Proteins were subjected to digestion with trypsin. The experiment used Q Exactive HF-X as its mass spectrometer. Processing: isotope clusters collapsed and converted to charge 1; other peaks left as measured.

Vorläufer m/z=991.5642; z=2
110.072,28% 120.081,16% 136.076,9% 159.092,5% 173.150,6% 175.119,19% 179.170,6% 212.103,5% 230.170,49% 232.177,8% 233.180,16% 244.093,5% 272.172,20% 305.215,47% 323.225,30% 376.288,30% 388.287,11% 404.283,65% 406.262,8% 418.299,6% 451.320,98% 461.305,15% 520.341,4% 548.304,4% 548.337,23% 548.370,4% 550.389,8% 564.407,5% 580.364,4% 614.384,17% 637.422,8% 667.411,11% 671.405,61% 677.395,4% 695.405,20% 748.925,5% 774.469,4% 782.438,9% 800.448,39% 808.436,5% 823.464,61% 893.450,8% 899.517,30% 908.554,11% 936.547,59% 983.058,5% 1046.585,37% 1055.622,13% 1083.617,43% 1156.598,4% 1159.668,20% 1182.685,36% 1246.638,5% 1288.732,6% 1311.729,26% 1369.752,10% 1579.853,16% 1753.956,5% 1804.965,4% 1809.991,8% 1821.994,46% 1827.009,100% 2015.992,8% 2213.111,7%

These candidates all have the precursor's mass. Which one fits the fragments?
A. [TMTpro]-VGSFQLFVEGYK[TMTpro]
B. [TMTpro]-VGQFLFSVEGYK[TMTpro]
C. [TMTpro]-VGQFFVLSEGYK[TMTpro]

A
Matched b and y ions per candidate: 16 for A, 10 for B and 8 for C.

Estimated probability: 0.99
Annotated peaks: 451.32 is y1; 614.38 is y2; 671.41 is y3; 800.45 is y4; 899.52 is y5; 1046.59 is y6; 1159.67 is y7; 404.28 is b1; 461.31 is b2; 548.34 is b3; 695.41 is b4; 823.46 is b5; 936.55 is b6; 1083.62 is b7; 1182.69 is b8; 1311.73 is b9; 782.44 is y4-H2O; 677.40 is b4-H2O; 376.29 is a1; 520.34 is a3; 667.41 is a4; 908.55 is a6; 1055.62 is a7; 983.06 is p-NH3 2+; 120.08 is F immonium; 136.08 is Y immonium; 305.22 is tag ion